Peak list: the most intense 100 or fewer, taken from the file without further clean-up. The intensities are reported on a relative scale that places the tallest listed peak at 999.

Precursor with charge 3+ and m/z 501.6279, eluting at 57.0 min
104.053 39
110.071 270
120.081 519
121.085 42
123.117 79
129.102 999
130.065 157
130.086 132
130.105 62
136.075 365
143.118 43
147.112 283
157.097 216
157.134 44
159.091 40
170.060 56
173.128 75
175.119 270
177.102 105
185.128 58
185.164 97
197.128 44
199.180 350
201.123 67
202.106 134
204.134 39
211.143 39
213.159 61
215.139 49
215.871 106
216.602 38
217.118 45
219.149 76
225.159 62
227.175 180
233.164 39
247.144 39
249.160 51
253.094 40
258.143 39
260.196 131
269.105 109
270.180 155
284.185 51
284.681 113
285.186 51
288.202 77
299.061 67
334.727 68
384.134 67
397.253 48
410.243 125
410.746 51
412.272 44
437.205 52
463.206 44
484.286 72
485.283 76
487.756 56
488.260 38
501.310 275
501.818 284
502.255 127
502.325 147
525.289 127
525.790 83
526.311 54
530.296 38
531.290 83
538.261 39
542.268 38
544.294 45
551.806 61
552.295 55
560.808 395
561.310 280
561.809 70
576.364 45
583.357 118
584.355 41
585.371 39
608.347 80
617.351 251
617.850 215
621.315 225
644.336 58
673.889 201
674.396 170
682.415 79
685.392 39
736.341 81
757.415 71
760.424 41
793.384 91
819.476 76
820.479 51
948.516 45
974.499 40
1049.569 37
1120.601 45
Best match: GVILATEHVVSHLK 0.99
PTMs: none | Explained intensity: 52% | Stretches of unproven order: G1-V2
Peaks accounted for: [(147.112, "y1"), (260.196, "y2"), (397.253, "y3"), (484.286, "y4"), (583.357, "y5"), (682.415, "y6"), (819.476, "y7"), (410.243, "y7(2+)"), (948.516, "y8"), (1049.569, "y9"), (525.289, "y9(2+)"), (1120.601, "y10"), (560.808, "y10(2+)"), (617.351, "y11(2+)"), (673.889, "y12(2+)"), (157.097, "b2"), (270.180, "b3"), (130.086, "y1-NH3"), (551.806, "y10-H2O(2+)"), (552.295, "y10-NH3(2+)"), (608.347, "y11-H2O(2+)"), (129.102, "a2"), (157.134, "internal LA-CO"), (185.128, "internal LA"), (185.164, "internal VI-CO"), (199.180, "internal IL-CO"), (213.159, "internal VI"), (227.175, "internal IL"), (110.071, "imm. H"), (130.105, "a2 isotope"), (410.746, "y7(2+) isotope"), (525.790, "y9(2+) isotope"), (561.310, "y10(2+) isotope"), (561.809, "y10(2+) 2nd isotope"), (584.355, "y5 isotope"), (617.850, "y11(2+) isotope"), (674.396, "y12(2+) isotope"), (820.479, "y7 isotope")]

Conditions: Digestion protease: trypsin. MS2 spectra: HCD, acquired on Q Exactive HF-X.